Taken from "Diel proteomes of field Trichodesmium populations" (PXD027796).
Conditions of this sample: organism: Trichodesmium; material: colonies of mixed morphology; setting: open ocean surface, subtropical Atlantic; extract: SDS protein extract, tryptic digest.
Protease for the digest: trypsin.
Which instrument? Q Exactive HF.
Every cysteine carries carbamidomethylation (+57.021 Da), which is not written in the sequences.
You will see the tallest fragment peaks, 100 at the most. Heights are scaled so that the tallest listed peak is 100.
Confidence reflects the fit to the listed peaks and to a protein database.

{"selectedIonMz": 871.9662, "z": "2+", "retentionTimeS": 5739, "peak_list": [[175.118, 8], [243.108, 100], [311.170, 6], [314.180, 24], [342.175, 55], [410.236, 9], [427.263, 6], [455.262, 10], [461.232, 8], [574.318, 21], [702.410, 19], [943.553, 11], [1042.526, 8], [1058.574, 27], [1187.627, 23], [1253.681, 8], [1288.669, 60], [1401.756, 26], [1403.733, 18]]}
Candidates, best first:
* GGQVITEDAGLKLENAK	99%
Modified residues: none | Monoisotopic mass: 1741.9210 Da | Precursor error: -1.8 ppm | Bonds covered: 9 of 16 | Stretches of unproven order: G1-Q3, A9-L11, E14-K17
Assigned peaks: b3 (243.108); y3-H2O (314.180); b4 (342.175); a5 (427.263); b5 (455.262); y4 (461.232); y5 (574.318); y6 (702.410); y9 (943.553); y10 (1058.574); y11 (1187.627); y12 (1288.669); y13 (1401.756)